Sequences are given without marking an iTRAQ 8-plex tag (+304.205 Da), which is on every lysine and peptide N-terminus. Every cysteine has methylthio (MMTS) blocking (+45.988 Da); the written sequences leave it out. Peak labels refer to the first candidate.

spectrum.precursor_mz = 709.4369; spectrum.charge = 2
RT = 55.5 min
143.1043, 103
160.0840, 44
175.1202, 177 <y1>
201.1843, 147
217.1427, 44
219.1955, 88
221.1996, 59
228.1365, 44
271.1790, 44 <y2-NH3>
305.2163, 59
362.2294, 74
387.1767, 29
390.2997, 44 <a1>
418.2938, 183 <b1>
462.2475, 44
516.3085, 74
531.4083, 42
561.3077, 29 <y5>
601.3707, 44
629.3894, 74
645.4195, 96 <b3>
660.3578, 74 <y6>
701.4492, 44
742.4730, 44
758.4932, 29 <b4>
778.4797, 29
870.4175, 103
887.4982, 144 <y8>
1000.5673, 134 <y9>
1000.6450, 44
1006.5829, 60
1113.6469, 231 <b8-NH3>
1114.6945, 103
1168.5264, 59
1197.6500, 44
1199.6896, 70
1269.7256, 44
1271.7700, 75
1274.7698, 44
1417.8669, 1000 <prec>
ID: LINLVGESLR
Certainty: confident, 99%
Mods: only the fixed ones; Molecular formula: C56[13C]7H112N17[15N]O18; Theoretical neutral mass: 1416.8607 Da; Error: -1.0 ppm; Matched intensity: 56%; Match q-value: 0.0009; From protein: Large proline-rich protein BAG6 (BAG6, P46379)

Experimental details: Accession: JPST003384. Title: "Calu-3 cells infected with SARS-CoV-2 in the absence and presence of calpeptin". The biological source of the sample is Homo sapiens. Recorded for this sample: strain: Calu-3; material: cells. The protease used was trypsin. Spectra from TripleTOF 5600.